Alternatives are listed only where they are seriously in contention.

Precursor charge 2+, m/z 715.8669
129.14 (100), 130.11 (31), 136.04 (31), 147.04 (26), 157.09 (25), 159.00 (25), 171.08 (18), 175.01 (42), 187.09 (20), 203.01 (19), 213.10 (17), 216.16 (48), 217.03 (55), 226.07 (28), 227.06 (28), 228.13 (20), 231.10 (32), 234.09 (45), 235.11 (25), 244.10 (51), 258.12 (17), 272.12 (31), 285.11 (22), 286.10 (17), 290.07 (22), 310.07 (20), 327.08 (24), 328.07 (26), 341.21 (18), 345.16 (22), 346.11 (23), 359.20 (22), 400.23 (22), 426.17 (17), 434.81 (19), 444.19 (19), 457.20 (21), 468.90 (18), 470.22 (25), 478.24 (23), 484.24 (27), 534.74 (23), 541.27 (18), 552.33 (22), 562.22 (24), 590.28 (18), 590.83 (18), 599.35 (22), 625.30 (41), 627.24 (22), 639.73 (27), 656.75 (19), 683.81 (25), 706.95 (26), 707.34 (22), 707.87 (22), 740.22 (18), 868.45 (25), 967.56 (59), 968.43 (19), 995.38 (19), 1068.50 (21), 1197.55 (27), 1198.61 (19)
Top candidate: KVLHFDQVTENT
Match confidence: high
Competing matches: -
Modifications: none | Formula: C63H99N17O21 | Theoretical neutral mass: 1429.7201 Da | Explained intensity: 26% | Bond coverage: 8 of 11 | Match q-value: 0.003 | Observed mass: 1429.719 Da | Stretches of unproven order: K1-L3, N11-T12
Marked peaks: 234.09 -> y2+; 341.21 -> b3+; 478.24 -> b4+; 625.30 -> b5+; 740.22 -> b6+; 868.45 -> b7+; 967.56 -> b8+; 1068.50 -> b9+; 1197.55 -> b10+; 217.03 -> y2-NH3+; 345.16 -> y3-H2O+; 346.11 -> y3-NH3+; 706.95 -> prec-H2O++; 968.43 -> b8+ 13C; 1198.61 -> b10+ 13C

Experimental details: This sample is of Homo sapiens origin. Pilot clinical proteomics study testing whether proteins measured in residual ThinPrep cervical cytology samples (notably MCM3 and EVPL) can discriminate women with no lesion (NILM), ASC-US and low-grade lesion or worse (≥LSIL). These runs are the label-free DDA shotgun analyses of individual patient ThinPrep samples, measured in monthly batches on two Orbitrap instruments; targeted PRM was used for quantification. Experimental condition: material: cervical cytology cells (ThinPrep liquid-based sample); method: Orbitrap Fusion Lumos, DDA. Protease for the digest: trypsin. Low-resolution MS/MS; allow 0.5 m/z on fragment masses.